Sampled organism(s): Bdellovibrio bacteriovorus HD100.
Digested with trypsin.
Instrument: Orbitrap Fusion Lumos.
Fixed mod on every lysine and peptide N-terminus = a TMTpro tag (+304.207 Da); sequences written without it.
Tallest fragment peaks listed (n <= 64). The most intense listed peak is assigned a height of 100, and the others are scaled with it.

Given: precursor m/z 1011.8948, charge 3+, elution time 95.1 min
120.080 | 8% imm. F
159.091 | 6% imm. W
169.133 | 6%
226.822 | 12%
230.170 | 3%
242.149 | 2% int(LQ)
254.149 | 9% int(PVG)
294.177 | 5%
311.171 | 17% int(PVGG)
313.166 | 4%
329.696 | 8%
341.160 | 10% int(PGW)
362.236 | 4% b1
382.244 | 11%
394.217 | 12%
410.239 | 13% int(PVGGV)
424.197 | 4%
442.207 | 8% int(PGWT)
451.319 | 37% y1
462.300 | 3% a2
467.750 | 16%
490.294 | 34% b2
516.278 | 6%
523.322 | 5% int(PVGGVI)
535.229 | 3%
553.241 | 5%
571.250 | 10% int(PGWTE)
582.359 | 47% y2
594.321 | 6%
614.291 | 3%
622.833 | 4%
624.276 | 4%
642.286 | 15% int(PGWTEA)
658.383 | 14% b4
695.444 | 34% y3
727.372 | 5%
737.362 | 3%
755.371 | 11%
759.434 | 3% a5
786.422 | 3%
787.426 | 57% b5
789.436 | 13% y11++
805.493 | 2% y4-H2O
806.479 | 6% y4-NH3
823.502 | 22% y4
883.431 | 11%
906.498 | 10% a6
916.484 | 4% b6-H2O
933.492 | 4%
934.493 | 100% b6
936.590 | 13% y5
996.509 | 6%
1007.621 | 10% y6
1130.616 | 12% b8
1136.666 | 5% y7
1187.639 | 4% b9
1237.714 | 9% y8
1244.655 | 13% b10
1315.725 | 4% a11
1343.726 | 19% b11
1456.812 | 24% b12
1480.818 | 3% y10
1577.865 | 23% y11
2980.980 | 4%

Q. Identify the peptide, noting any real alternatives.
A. GQPAEFPVGGVIPGWTEALQLMK
Confidence: 0.99

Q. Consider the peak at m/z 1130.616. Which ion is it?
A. At m/z 1130.616: b8, corresponding to the first 8 residues (GQPAEFPV), charge 1+.

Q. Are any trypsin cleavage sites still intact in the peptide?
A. Zero missed sites.